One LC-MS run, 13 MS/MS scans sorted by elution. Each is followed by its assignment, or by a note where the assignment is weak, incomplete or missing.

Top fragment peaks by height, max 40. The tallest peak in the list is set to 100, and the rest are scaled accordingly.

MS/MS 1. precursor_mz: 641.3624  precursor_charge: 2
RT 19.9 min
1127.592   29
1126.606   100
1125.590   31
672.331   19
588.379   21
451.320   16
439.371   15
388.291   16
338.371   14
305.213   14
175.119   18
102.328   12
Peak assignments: -
Sequences that fit: no confident match

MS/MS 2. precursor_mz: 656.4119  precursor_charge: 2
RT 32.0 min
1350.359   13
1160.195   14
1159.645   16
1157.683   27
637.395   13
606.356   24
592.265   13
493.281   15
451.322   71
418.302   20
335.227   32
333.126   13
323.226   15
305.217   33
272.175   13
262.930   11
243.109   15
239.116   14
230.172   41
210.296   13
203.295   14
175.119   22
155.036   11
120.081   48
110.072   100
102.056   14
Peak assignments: -
Sequences that fit: none found

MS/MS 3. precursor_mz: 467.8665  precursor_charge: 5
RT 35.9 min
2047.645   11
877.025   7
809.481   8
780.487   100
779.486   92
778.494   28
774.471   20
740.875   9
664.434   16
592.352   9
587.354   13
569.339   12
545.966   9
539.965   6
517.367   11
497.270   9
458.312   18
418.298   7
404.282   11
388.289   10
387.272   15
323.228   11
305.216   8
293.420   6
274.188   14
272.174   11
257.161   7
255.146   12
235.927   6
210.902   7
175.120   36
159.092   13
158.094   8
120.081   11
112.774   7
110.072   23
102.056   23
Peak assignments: -
Sequences that fit: no peptide assigned

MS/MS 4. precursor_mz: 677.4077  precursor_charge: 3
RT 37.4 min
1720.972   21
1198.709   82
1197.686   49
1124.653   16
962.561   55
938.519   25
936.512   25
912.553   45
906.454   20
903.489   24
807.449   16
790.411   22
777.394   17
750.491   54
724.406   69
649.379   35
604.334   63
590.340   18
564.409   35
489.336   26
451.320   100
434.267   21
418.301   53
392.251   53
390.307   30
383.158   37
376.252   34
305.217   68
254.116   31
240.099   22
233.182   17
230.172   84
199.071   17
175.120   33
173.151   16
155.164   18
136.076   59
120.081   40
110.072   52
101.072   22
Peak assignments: -
Sequences that fit: unidentified

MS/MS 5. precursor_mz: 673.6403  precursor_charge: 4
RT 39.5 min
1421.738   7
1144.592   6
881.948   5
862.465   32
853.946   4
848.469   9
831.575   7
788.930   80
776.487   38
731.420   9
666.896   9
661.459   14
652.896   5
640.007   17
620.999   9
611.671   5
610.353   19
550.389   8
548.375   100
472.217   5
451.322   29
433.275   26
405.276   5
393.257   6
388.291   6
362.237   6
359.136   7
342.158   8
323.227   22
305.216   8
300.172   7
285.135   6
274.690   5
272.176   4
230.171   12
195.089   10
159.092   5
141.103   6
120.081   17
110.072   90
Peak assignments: -
Sequences that fit: not identified

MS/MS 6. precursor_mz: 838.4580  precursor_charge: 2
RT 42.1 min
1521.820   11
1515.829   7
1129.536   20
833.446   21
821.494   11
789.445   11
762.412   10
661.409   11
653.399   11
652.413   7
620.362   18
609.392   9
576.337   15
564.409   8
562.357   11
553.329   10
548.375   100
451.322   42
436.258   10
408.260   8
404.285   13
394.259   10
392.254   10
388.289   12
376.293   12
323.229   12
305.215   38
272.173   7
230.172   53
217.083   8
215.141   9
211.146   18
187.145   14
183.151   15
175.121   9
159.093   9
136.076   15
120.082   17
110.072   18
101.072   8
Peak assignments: -
Sequences that fit: no confident match

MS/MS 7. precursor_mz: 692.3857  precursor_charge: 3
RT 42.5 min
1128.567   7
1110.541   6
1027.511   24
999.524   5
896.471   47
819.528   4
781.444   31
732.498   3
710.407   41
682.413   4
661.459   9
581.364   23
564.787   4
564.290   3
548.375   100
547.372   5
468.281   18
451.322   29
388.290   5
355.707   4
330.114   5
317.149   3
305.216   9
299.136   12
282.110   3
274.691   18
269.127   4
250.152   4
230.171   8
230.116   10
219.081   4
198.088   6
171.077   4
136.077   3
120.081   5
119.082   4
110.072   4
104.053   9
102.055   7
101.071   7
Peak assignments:
mz,ion
451.32,y1
548.38,y2
274.69,y2²⁺
661.46,y3
732.50,y4
819.53,y5
468.28,b1
581.36,b2
710.41,b3
781.44,b4
1110.54,b7-NH3
682.41,a3
230.12,internal TQ
299.14,internal TQS-H2O
317.15,internal TQS
101.07,imm. Q
102.06,imm. E
104.05,imm. M
136.08,imm. Y
305.22,whole tag
Sequences that fit:
* [TMTpro]-YLEANMTQSALPK[TMTpro] with an M+1 precursor (prob. 90%)

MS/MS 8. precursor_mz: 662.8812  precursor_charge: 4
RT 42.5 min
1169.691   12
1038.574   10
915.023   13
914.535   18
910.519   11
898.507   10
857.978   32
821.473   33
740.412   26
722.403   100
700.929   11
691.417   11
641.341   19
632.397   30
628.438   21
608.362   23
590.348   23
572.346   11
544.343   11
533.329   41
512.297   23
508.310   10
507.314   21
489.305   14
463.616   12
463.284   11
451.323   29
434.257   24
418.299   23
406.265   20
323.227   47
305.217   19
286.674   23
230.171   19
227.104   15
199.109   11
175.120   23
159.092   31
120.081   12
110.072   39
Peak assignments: -
Sequences that fit: no confident match

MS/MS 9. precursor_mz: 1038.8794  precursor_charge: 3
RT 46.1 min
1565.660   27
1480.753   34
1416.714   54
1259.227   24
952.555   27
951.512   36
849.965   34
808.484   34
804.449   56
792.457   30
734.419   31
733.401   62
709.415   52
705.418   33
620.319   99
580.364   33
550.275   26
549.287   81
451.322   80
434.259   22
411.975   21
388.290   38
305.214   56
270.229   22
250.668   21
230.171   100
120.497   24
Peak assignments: -
Sequences that fit: no peptide assigned

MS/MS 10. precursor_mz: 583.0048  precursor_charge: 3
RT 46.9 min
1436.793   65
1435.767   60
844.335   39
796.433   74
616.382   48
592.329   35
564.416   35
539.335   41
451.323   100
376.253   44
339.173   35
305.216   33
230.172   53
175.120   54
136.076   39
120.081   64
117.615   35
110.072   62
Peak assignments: -
Sequences that fit: no confident match

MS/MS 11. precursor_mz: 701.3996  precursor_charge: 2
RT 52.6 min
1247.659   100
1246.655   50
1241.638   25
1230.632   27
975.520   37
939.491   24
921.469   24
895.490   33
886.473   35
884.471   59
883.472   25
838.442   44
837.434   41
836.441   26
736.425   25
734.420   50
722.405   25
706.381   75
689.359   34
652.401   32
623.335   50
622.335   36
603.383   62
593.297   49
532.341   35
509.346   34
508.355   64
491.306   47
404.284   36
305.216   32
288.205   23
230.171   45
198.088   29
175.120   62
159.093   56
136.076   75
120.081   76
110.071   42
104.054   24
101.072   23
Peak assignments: -
Sequences that fit: none found

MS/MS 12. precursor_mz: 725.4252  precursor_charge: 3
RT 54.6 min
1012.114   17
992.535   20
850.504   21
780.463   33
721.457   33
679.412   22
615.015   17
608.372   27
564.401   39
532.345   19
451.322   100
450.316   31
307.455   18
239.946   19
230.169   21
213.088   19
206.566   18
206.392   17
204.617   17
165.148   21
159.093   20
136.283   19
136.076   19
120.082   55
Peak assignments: -
Sequences that fit: none found

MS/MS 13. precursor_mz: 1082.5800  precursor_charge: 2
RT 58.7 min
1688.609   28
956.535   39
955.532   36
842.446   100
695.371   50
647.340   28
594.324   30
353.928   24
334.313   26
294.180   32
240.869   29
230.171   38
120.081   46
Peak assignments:
mz,ion
842.45,y4
955.53,y5
594.32,b3
120.08,imm. F
956.54,y5+i
Sequences that fit:
* [TMTpro]-M[Oxidation]AAC[Carbamidomethyl]IGERIEDFK[TMTpro] (prob. 40%)
* something else (prob. 60%)

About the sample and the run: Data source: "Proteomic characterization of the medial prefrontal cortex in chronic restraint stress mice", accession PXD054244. This sample is of Mus musculus origin. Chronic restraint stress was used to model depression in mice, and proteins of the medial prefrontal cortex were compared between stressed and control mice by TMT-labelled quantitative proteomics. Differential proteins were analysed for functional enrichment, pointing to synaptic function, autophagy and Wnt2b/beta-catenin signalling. Sample conditions: material: medial prefrontal cortex. Cleaved with trypsin. Source instrument: Orbitrap Fusion Lumos.